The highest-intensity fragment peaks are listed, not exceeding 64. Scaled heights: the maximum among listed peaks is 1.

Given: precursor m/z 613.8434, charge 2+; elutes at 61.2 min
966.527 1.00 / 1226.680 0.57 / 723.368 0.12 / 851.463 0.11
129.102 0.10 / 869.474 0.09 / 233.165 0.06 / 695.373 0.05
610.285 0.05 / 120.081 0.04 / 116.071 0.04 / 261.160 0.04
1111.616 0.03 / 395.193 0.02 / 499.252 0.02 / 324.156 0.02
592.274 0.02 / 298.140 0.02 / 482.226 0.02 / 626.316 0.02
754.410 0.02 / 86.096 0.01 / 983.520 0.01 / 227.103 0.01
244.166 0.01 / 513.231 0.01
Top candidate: FLPPEASQLKP
How sure: 90%
Modified residues: none | Explained intensity: 88% | Protein's organism: Homo sapiens | Neutral mass: 1225.672 Da
Peak labels:
m/z 116.07: y(1)+
m/z 244.17: y(2)+
m/z 869.47: y(8)+
m/z 966.53: y(9)+
m/z 261.16: b(2)+
m/z 983.52: b(9)+
m/z 1111.62: b(10)+
m/z 754.41: y(7)-H2O+
m/z 851.46: y(8)-H2O+
m/z 233.17: a(2)+
m/z 1226.68: precursor+
m/z 227.10: int. PE
m/z 298.14: int. PEA
m/z 324.16: int. PPE
m/z 395.19: int. PPEA
m/z 482.23: int. PPEAS
m/z 513.23: int. PEASQ
m/z 610.29: int. PPEASQ
m/z 626.32: int. PEASQL
m/z 86.10: immonium L/I
m/z 120.08: immonium F

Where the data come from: Taxon: Homo sapiens. The study characterises the HLA class I immunopeptidome of an Ewing sarcoma cell line expressing HLA-A*02:01 to find presented epitopes of the tumour-associated antigen LOXHD1. Cells were analysed before and after interferon gamma exposure, and the eluted peptides were fractionated into pools before LC-MS. Recorded for this sample: run type: fraction series; strain: SK-N-MC expressing HLA-A*02:01; material: cells; health: Ewing sarcoma; treatment: untreated; extract: HLA class I peptides (bb7.2 immunoprecipitation); fraction: 10. Data were acquired on peptides that had not been treated with a protease. The mass spectrometer used for acquisition was Orbitrap Fusion.